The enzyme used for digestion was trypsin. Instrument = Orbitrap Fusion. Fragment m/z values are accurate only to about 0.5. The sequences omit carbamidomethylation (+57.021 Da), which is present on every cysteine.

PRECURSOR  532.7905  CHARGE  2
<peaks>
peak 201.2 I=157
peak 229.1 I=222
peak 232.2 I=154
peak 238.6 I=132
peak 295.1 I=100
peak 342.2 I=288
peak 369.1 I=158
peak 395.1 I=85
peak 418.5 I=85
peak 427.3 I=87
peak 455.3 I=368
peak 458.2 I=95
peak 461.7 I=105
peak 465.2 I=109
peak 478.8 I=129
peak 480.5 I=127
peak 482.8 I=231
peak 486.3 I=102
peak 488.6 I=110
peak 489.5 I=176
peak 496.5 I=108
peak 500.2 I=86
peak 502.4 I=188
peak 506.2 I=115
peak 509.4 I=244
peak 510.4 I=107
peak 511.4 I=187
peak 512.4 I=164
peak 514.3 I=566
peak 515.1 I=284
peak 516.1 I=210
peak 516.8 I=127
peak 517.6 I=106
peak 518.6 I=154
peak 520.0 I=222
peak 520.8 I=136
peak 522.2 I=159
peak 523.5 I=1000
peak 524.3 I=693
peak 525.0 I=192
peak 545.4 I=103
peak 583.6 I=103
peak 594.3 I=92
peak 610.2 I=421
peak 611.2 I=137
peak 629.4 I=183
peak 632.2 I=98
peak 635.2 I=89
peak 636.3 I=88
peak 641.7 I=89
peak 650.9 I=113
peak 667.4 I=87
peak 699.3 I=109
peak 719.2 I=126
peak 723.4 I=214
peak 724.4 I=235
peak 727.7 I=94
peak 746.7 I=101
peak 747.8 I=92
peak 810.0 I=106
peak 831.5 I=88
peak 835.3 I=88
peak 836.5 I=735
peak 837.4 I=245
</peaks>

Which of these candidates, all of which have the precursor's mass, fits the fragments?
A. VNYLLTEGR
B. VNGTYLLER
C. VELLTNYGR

C, i.e. VELLTNYGR.

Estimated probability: 0.99
Labelled peaks:
232.2	y2
395.1	y3
509.4	y4
610.2	y5
723.4	y6
836.5	y7
229.1	b2
342.2	b3
455.3	b4
201.2	a2
523.5	prec-H2O++
510.4	y4 M+1
611.2	y5 M+1
837.4	y7 M+1